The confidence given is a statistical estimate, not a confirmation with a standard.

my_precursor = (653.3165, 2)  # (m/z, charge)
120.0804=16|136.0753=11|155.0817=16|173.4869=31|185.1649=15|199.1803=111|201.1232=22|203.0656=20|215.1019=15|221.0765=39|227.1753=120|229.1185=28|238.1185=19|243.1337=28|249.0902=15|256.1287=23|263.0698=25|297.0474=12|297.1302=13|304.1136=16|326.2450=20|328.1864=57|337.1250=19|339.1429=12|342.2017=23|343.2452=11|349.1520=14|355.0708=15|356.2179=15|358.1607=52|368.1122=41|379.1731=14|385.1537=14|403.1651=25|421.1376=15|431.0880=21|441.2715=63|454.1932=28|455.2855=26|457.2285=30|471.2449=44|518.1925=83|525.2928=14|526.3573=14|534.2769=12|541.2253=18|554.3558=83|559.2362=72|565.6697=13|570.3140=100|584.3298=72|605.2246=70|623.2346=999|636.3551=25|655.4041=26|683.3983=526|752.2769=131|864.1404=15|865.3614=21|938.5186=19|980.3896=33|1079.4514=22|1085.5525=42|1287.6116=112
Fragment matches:
221.0765 → y2
368.1122 → y3
623.2346 → y6
752.2769 → y7
865.3614 → y8
980.3896 → y9
1079.4514 → y10
227.1753 → b2
326.2450 → b3
441.2715 → b4
554.3558 → b5
683.3983 → b6
938.5186 → b9
1085.5525 → b10
203.0656 → y2-H2O
304.1136 → y3-CH4SO
559.2362 → y6-CH4SO
605.2246 → y6-H2O
199.1803 → a2
526.3573 → a5
655.4041 → a6
155.0817 → PG internal
201.1232 → DL-CO internal
215.1019 → VD internal
229.1185 → DL internal
238.1185 → PGT-H2O internal
243.1337 → LE internal
249.0902 → TM[Oxidation] internal
256.1287 → PGT internal
263.0698 → M[Oxidation]D internal
328.1864 → LVD internal
358.1607 → DLE internal
403.1651 → PGTM[Oxidation] internal
421.1376 → GTM[Oxidation]D internal
457.2285 → VDLE internal
518.1925 → PGTM[Oxidation]D internal
Best candidate: ILVDLEPGTM[Oxidation]DS
ID confidence: 99%
Could also be: none found
Modifications: oxidation on M10
Explained intensity: 80%
Precursor neutral mass: 1304.618 Da
Stretches of unproven order: P7-T9, D11-S12

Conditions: Sample: Homo sapiens. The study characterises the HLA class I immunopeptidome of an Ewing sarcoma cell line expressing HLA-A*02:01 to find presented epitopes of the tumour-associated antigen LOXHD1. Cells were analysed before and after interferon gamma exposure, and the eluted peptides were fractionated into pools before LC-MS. Conditions of this sample: run type: fraction series; strain: SK-N-MC expressing HLA-A*02:01; material: cells; health: Ewing sarcoma; treatment: untreated; extract: HLA class I peptides (bb7.2 immunoprecipitation); fraction: 3. No protease was used to prepare these peptides. Measurements were performed with Orbitrap Fusion as the instrument.